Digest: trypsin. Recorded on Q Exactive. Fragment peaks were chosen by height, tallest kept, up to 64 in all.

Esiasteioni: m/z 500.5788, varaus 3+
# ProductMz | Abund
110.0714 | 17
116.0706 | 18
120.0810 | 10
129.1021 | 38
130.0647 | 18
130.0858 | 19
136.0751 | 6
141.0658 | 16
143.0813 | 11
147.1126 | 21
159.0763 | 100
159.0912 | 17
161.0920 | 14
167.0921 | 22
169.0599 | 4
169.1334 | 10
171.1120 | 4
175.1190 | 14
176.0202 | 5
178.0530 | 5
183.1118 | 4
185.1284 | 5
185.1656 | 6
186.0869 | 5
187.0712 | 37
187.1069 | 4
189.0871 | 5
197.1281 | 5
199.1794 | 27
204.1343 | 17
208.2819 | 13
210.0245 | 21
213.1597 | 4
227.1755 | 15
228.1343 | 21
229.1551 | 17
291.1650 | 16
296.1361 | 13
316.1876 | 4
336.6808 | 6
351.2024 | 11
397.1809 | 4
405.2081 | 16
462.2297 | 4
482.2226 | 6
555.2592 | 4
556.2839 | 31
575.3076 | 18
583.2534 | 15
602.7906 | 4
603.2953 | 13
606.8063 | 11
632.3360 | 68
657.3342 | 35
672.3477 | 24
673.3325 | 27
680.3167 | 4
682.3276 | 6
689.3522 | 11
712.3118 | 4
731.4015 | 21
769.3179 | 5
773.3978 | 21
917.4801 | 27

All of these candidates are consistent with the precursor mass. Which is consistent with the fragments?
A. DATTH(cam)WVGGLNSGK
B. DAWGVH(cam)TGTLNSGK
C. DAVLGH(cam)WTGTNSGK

A = DATTH(cam)WVGGLNSGK. Totals of matched b and y ions: 14 for A, 6 for B and 6 for C.

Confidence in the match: very likely
Labelled peaks: 110.0714 (H immonium); 129.1021 (y1-H2O); 130.0858 (y1-NH3); 147.1126 (y1); 159.0763 (a2); 159.0912 (W immonium); 169.0599 (b2-H2O); 171.1120 (internal-GL); 187.0712 (b2); 187.1069 (y2-NH3); 204.1343 (y2); 228.1343 (internal-LN); 291.1650 (y3); 296.1361 (internal-TH(cam)); 397.1809 (internal-TTH(cam)); 405.2081 (y4); 556.2839 (y10^2+); 575.3076 (y6); 583.2534 (b5); 606.8063 (y11^2+); 632.3360 (y7); 657.3342 (y12^2+); 731.4015 (y8); 769.3179 (b6); 917.4801 (y9)